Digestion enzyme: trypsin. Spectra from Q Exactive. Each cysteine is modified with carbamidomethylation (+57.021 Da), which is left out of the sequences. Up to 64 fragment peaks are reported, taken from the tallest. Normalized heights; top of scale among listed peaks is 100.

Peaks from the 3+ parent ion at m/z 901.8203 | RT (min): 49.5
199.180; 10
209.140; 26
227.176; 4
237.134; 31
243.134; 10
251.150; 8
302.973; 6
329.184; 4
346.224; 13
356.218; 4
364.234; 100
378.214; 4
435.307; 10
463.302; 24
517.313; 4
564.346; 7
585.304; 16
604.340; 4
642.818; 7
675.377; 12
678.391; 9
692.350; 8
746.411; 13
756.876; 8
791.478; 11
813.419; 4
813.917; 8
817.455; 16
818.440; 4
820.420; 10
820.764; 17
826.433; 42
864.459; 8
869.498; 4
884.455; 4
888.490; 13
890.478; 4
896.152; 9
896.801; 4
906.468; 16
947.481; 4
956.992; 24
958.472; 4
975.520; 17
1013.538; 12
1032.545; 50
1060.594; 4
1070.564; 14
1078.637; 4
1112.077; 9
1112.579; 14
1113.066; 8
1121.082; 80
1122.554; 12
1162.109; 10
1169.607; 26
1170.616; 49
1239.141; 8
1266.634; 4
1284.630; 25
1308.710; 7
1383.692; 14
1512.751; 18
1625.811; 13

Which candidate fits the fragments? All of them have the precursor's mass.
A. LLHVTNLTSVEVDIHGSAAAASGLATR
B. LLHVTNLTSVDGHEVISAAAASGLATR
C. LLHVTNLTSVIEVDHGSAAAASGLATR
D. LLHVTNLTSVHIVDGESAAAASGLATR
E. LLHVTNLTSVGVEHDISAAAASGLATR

Best fit: C

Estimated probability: 99%
Peaks accounted for: 199.180 = a2, 209.140 = int. HV-28, 227.176 = b2, 237.134 = int. HV, 243.134 = int. IE, 251.150 = int. LH, 329.184 = y7-18^2+, 346.224 = b3-18, 364.234 = b3, 435.307 = a4, 463.302 = b4, 517.313 = y5, 564.346 = b5, 585.304 = y13^2+, 604.340 = y6, 642.818 = y14^2+, 675.377 = y7, 678.391 = b6, 692.350 = y15^2+, 746.411 = y8, 756.876 = y16^2+, 791.478 = b7, 813.419 = y17^2+, 813.917 = y17^2+ 13C, 817.455 = y9, 826.433 = y25^3+, 888.490 = y10, 896.152 = p-17^3+, 906.468 = y19^2+, 956.992 = y20^2+, 975.520 = y11, 1013.538 = y21^2+, 1032.545 = y12, 1070.564 = y22^2+, 1078.637 = b10, 1112.077 = y23-18^2+, 1112.579 = y23-17^2+, 1121.082 = y23^2+, 1162.109 = y24-17^2+, 1169.607 = y13, 1170.616 = y24^2+, 1239.141 = y25^2+, 1266.634 = y14-18, 1284.630 = y14, 1383.692 = y15, 1512.751 = y16, 1625.811 = y17